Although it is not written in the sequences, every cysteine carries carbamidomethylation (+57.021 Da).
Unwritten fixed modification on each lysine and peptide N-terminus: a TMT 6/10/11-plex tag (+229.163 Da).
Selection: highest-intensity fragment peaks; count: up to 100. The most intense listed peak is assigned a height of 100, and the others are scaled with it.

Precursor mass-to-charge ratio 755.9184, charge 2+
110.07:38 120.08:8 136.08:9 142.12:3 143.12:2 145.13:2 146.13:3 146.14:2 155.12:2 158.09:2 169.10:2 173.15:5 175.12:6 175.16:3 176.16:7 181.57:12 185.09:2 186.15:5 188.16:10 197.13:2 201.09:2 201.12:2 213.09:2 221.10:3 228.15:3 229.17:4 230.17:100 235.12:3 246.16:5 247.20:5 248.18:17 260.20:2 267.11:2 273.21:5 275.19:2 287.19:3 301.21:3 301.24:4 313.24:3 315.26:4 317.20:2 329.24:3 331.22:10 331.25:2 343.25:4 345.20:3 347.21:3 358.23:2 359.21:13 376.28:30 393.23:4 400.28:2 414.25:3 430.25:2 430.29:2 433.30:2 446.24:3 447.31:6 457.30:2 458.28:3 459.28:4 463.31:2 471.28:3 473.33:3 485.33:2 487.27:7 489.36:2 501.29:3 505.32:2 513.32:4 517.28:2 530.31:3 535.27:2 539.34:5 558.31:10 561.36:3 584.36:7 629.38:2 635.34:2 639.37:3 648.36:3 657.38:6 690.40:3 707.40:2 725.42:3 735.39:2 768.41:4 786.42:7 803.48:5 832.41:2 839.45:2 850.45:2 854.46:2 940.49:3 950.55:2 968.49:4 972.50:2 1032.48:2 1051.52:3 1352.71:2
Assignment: EQAVEWYK (confidence 99%)
Modifications: only the fixed ones
Chemical formula: C65[13C]8H109N13[15N]2O19
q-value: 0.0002
Species: Mus musculus
Observed mass: 1509.822 Da
Peaks accounted for: 136.08 [imm Y], 230.17 [tag ion], 331.22 [a1], 359.21 [b1], 376.28 [y1], 459.28 [a2], 487.27 [b2], 530.31 [a3], 539.34 [y2], 558.31 [b3], 629.38 [a4], 639.37 [b4-H2O], 657.38 [b4], 725.42 [y3], 768.41 [b5-H2O], 786.42 [b5], 854.46 [y4], 972.50 [b6]
Probable co-eluting peptide: GM(ox)TPAEAEM(ox)HFLENAK (3+, m/z 756.05): 447.31 [y2], 535.27 [b3], 561.36 [y3], 690.40 [y4], 803.48 [y5], 832.41 [b6], 950.55 [y6], 1032.48 [b8]

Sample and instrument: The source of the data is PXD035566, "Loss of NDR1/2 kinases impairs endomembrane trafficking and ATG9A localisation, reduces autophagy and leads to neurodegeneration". This sample is of Mus musculus origin. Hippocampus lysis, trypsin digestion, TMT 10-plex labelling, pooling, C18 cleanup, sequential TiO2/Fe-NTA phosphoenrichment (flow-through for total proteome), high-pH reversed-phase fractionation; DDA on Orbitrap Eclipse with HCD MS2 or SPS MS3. The sample: strain: C57BL/6J background; material: hippocampus; time: postnatal day 20; extract: total proteome (phospho-enrichment flow-through), high-pH reversed-phase fraction; tmt mix: 5 control and 5 Ndr1/2 double knockout hippocampi; fraction: high-pH fraction 4. Proteolysis was carried out with trypsin. Fragmentation by HCD; spectra measured on Orbitrap Eclipse.